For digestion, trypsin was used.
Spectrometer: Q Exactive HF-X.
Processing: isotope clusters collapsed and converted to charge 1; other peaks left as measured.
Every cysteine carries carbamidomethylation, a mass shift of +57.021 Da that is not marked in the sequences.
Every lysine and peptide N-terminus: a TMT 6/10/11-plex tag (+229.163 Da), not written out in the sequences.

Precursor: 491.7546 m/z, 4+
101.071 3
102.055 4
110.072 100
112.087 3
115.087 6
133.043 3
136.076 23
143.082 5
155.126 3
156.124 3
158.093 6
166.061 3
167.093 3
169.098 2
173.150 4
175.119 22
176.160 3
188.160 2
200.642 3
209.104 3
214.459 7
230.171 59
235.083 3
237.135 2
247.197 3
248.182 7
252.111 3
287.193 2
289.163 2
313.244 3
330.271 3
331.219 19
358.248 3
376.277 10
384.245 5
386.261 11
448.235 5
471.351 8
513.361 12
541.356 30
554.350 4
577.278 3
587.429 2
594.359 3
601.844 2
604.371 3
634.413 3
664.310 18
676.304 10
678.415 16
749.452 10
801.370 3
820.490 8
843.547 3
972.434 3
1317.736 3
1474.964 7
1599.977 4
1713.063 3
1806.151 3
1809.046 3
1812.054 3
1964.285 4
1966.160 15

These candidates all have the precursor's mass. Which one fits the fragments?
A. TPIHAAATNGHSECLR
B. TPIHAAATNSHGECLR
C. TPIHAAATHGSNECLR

Best fit: A

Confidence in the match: 0.99
Fragment annotation: 110.072: imm H, 230.171: tag ion, 541.356: b3, 175.119: y1, 331.219: b1, 664.310: y5, 678.415: b4, 513.361: a3, 749.452: b5, 820.490: b6, 115.087: int(AA-CO), 158.093: y1-NH3, 143.082: int(AA), 448.235: y3, 102.055: imm E, 801.370: y6, 112.087: imm R-NH3, 209.104: int(HA), 577.278: y4, 972.434: y8, 133.043: imm C(cam)